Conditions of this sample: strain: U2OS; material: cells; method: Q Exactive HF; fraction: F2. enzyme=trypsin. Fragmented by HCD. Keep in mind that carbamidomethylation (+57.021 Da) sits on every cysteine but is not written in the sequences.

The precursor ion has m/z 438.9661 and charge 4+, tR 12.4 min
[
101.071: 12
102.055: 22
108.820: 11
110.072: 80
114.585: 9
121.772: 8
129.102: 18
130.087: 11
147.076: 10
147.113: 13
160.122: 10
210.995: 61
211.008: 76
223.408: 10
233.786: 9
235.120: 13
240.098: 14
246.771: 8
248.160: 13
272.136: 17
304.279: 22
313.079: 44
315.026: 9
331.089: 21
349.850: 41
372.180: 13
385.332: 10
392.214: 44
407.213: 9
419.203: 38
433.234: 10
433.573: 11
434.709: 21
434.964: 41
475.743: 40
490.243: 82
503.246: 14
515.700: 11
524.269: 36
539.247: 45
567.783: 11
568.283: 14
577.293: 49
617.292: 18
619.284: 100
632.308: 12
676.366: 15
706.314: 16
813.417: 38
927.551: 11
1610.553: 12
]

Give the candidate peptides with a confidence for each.
DRFAESPHHVGQSGTK
P(correct): 0.99
Lower-ranked matches: none

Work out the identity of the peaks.
b5 (619.28) | b4 (490.24) | H immonium (110.07) | y6 (577.29) | b9 2+ (539.25) | y4 (392.21) | p-NH3 4+ iso1 (434.96) | y10 3+ (349.85) | y9 2+ (475.74) | y8 (813.42) | b3 (419.20) | y10 2+ (524.27) | E immonium (102.06) | p-NH3 4+ (434.71) | y1-H2O (129.10) | b11 2+ (617.29) | b2 (272.14) | b6 (706.31) | y7 (676.37) | y5-NH3 (503.25) | y11 2+ iso1 (568.28) | y2 (248.16) | y1 (147.11) | internal PH (235.12) | internal PHH (372.18) | Q immonium (101.07) | y12 2+ (632.31) | y1-NH3 (130.09) | y11 2+ (567.78) | y8 2+ (407.21)

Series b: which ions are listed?
b2, b3, b4, b5, b6, b9 and b11.

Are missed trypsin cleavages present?
1 missed, following R2.

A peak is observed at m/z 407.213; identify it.
m/z 407.213 is assigned as y8 2+, that is, the last 8 residues (HVGQSGTK), charge 2+.